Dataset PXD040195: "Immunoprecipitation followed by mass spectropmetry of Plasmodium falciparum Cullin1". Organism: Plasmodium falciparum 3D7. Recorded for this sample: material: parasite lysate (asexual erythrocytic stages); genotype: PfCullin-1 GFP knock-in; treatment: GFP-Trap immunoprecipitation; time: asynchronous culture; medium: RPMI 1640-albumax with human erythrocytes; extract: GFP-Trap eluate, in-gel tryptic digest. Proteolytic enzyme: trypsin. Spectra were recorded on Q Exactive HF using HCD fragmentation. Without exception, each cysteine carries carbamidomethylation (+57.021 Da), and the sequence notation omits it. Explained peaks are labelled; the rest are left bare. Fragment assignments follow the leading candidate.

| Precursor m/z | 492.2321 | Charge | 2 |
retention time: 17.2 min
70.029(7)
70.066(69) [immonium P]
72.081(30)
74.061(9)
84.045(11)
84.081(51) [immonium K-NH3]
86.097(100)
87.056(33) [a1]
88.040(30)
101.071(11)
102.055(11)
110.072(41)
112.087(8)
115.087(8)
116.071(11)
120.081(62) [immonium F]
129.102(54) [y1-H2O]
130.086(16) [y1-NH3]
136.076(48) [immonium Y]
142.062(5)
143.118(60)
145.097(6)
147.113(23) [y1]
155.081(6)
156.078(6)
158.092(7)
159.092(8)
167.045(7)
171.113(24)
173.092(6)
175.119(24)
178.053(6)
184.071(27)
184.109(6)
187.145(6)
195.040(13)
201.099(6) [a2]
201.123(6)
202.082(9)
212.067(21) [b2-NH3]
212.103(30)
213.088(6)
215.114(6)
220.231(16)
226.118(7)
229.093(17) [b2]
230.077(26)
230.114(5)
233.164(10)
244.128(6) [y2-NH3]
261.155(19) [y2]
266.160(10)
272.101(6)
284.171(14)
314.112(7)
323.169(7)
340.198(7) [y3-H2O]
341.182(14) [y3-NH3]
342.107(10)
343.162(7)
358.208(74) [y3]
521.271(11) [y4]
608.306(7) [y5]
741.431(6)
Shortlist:
#1 NNFSYPNK | very high, 99%
Modifications: none; Precursor mass error: -1.2 ppm; Explained intensity: 44%; Cleavages seen: 6 of 7; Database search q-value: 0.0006; Measured neutral mass: 982.450 Da; Termini: one end was not made by the enzyme; Stretches of unproven order: none